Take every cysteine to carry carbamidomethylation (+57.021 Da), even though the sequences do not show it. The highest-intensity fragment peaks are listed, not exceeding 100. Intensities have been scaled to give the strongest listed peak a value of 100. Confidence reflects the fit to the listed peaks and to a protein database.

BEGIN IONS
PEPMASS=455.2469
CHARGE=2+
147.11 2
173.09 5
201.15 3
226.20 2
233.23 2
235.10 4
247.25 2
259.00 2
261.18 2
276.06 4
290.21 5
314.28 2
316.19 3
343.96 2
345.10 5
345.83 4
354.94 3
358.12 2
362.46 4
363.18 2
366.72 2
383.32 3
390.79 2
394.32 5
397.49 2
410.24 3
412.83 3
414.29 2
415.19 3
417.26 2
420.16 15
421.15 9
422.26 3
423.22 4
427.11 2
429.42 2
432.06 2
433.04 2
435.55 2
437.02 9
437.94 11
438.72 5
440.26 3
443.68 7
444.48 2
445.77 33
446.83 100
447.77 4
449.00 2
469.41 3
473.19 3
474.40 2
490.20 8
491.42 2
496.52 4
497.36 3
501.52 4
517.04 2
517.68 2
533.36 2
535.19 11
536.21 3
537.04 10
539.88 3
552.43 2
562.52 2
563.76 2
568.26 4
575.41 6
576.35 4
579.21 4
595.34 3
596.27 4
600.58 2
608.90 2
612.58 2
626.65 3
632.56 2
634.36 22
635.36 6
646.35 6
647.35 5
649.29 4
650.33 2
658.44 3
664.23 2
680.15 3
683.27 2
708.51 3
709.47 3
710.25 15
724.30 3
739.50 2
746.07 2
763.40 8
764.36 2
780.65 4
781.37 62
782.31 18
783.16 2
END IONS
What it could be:
- KFVDCLK: very strong, 98%
Explained intensity: 33%
Bond coverage: 5 of 6
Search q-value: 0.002
Protein's organism: Ceratopteris richardii
Neutral mass: 908.479 Da
Peak annotations: y(1) = 147.11, b(2) = 276.06, y(3) = 420.16, prec-H2O^2 = 445.77, b(4)-NH3 = 473.19, b(4) = 490.20, y(4) = 535.19, y(4) 13C = 536.21, y(5) = 634.36, y(5) 13C = 635.36, b(6) = 763.40, y(6) = 781.37, y(6) 13C = 782.31

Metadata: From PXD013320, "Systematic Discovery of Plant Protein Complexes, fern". Source species: Ceratopteris richardii. Conditions of this sample: run type: fraction series; material: frond extract; extract: native extract, size exclusion chromatography. Proteolysis: trypsin. These spectra were measured on Orbitrap Fusion. MS2 resolution: low (0.5 m/z tolerance).